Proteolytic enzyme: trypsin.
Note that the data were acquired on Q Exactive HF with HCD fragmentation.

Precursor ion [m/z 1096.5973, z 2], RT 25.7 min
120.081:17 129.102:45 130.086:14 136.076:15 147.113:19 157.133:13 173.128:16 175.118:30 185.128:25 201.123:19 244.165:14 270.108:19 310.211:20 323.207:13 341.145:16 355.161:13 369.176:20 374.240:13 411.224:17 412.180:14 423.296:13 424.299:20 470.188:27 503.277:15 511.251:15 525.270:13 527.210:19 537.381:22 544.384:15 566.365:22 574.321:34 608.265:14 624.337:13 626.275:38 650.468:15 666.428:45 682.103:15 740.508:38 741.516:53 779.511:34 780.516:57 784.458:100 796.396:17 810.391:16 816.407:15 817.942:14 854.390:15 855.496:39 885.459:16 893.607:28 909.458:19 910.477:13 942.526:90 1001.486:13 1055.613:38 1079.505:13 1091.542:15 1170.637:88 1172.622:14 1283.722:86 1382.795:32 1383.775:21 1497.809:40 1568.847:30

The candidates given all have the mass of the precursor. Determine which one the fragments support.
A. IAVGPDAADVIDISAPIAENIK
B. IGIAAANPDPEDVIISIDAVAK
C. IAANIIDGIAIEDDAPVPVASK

IAVGPDAADVIDISAPIAENIK, choice A.

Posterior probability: 0.99
Assigned peaks:
* 147.113 = y1
* 374.240 = y3
* 503.277 = y4
* 574.321 = y5
* 784.458 = y7
* 855.496 = y8
* 942.526 = y9
* 1055.613 = y10
* 1170.637 = y11
* 1283.722 = y12
* 1382.795 = y13
* 1497.809 = y14
* 1568.847 = y15
* 185.128 = b2
* 624.337 = b7
* 810.391 = b9
* 909.458 = b10
* 129.102 = y1-H2O
* 130.086 = y1-NH3
* 323.207 = b4-H2O
* 157.133 = a2
* 173.128 = internal-IS-CO
* 201.123 = internal-IS
* 270.108 = internal-GPD
* 341.145 = internal-GPDA
* 355.161 = internal-PDAA
* 369.176 = internal-VGPD
* 411.224 = internal-PIAE
* 470.188 = internal-PDAAD
* 525.270 = internal-PIAEN